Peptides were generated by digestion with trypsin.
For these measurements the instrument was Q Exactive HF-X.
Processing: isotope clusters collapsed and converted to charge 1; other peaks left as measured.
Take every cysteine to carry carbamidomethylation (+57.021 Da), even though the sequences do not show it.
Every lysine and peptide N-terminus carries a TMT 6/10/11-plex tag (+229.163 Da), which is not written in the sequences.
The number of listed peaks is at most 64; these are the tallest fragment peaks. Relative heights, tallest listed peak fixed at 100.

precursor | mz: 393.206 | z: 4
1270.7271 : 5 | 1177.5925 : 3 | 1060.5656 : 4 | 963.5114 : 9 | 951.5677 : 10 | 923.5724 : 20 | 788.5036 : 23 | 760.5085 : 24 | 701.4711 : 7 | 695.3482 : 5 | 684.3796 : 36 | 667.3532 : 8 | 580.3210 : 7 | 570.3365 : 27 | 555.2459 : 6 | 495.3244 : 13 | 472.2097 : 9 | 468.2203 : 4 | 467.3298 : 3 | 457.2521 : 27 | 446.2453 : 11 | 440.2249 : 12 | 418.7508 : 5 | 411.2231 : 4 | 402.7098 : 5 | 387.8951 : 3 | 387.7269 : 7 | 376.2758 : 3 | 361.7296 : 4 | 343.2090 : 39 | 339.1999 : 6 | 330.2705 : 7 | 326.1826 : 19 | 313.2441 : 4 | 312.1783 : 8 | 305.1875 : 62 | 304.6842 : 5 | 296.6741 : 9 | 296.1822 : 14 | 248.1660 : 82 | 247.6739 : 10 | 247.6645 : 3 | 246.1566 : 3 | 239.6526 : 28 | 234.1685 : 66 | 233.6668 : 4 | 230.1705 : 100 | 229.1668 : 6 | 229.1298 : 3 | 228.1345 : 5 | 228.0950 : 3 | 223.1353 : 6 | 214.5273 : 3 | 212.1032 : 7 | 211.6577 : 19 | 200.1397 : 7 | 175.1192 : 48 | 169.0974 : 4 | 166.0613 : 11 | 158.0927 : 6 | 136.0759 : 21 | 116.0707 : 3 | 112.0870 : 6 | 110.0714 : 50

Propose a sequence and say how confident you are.
KGGSYM(ox)CHR, probability 99%

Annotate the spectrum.
  110.0714 Imm-H
  112.0870 Imm-R-NH3
  136.0759 Imm-Y
  158.0927 y1-NH3
  175.1192 y1
  228.0950 y3-NH3²⁺
  230.1705 cleaved tag
  312.1783 y2
  472.2097 y3
  555.2459 y4-CH4SO
  701.4711 b3
  760.5085 a4
  788.5036 b4
  923.5724 a5
  951.5677 b5

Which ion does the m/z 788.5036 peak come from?
Ion: b4. m/z: 788.5036. Corresponds to the first 4 residues (KGGS), charge 1+.